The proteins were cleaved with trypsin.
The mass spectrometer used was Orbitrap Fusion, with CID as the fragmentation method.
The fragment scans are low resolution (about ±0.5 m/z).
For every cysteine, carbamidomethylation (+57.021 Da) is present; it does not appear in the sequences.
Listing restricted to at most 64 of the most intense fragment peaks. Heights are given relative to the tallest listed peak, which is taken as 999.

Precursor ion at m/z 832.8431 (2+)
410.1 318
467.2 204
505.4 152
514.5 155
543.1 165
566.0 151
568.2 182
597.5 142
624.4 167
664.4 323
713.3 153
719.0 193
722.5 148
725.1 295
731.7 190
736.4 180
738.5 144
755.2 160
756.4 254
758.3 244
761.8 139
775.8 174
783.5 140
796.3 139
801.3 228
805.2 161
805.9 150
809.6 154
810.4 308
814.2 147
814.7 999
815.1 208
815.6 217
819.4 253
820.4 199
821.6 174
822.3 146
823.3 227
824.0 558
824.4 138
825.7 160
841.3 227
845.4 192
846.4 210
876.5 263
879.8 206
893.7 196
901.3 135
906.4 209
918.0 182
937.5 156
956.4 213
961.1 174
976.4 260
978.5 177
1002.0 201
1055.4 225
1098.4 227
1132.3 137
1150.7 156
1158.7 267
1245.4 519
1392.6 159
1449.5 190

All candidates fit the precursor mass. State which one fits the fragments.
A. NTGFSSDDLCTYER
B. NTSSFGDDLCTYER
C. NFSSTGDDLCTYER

Option: A; peptide: NTGFSSDDLCTYER. Counting the matched b and y ions gives 12 for A, 9 for B and 7 for C.

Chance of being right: 99%
Ion assignments: precursor-H2O^2 = 824.0; y10 = 1245.4; y6-H2O = 823.3; y6 = 841.3; y7 = 956.4; y3 = 467.2; y12 = 1449.5; y4 = 568.2; y13^2 = 775.8; y11 = 1392.6; b9 = 937.5